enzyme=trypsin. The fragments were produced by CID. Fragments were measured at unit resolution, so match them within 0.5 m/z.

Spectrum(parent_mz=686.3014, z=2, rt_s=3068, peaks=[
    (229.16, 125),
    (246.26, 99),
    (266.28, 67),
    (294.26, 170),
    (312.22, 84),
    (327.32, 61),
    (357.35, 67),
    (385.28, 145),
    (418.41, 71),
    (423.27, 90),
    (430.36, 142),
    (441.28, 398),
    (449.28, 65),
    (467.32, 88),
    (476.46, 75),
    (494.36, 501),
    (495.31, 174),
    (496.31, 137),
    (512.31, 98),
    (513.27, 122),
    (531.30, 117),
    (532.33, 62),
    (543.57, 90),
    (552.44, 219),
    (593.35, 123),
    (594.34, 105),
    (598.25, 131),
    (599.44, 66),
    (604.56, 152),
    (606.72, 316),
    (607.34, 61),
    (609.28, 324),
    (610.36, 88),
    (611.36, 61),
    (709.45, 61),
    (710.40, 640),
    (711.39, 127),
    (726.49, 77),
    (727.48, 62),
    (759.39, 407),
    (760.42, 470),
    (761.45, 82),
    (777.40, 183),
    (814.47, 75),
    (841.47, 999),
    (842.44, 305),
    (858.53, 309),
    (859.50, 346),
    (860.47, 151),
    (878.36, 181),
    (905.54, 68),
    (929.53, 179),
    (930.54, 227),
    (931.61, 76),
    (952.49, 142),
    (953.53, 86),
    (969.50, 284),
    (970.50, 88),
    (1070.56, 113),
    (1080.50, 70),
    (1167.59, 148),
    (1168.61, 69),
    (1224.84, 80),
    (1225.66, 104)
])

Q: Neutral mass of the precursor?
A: The neutral mass is 1370.588 Da, from (m/z − 1.00728) × 2.

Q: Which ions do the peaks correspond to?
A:
494.36: y4
609.28: y5
710.40: y6
841.47: y7
969.50: y8
1070.56: y9
1167.59: y10
531.30: b5
878.36: b8
1225.66: b11
952.49: y8-NH3
385.28: b4-H2O
513.27: b5-H2O
495.31: y4 isotope
610.36: y5 isotope
711.39: y6 isotope
842.44: y7 isotope
953.53: y8-NH3 isotope
970.50: y8 isotope
1168.61: y10 isotope

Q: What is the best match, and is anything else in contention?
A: M[+15.9949]GPTQMTDSM[+15.9949]IK
Probability: 99%

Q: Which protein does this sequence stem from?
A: Acetyl-CoA acetyltransferase (AZI87_11540, A0A162G7H5, Bdellovibrio bacteriovorus), residues 134 to 145; number of other genes with the same peptide: 2.

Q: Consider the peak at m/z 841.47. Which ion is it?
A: The identity of the m/z 841.47 peak is y7: the last 7 residues (MTDSMIK), charge 1+.

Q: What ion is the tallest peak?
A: The identity of the m/z 841.47 peak is y7: the last 7 residues (MTDSMIK), charge 1+.

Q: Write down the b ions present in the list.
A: b5, b8 and b11.